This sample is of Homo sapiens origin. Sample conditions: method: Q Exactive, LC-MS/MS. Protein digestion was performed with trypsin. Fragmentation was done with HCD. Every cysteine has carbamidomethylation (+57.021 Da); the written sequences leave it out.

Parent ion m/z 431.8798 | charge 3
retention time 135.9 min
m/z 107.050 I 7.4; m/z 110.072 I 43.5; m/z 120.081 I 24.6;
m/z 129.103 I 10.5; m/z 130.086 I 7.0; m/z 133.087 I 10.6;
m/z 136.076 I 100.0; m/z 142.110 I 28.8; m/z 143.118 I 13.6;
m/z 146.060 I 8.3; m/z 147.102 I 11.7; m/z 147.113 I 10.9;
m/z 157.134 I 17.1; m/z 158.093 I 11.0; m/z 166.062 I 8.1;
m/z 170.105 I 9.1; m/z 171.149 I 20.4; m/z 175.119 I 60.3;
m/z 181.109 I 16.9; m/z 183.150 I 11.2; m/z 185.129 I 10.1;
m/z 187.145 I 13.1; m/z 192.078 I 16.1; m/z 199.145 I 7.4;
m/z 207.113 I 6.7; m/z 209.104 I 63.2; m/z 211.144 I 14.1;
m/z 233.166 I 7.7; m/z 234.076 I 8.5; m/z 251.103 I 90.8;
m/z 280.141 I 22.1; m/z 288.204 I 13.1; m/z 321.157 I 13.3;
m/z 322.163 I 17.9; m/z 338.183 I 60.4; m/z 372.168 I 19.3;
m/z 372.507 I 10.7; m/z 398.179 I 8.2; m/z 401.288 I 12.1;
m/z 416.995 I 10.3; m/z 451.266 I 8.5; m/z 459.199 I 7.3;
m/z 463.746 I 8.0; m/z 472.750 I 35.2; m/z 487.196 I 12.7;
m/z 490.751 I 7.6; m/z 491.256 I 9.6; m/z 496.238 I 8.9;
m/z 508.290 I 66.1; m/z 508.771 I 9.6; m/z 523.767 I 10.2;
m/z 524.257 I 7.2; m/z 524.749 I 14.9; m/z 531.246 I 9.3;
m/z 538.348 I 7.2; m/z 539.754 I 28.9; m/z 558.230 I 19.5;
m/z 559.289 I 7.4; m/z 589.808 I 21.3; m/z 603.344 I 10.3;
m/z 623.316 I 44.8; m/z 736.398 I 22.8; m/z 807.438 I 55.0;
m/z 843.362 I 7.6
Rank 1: N[Deamidated]YAHALDGLYR
Estimated probability: 99%
Monoisotopic mass: 1292.6150 Da | Precursor error: +2.0 ppm | Source protein: Mitochondrial dicarboxylate carrier (SLC25A10, Q9UBX3) | Organism: Homo sapiens | Measured neutral mass: 1292.618 Da | Order not fixed by the main ion series: Y2-A3
Ion assignments:
136.076,Imm-Y
251.103,a2
508.290,y4
209.104,int. AH
338.183,y2
175.119,y1
807.438,y7
623.316,y5
110.072,Imm-H
472.750,y8 2+
736.398,y6
280.141,int. AHA
589.808,y10 2+
558.230,b5
372.168,int. YAH
157.134,int. AL-CO
181.109,int. AH-CO
321.157,y2-NH3
487.196,b4
158.093,y1-NH3
185.129,int. AL
491.256,y4-NH3
451.266,y3
463.746,y8-H2O 2+
843.362,b8
459.199,a4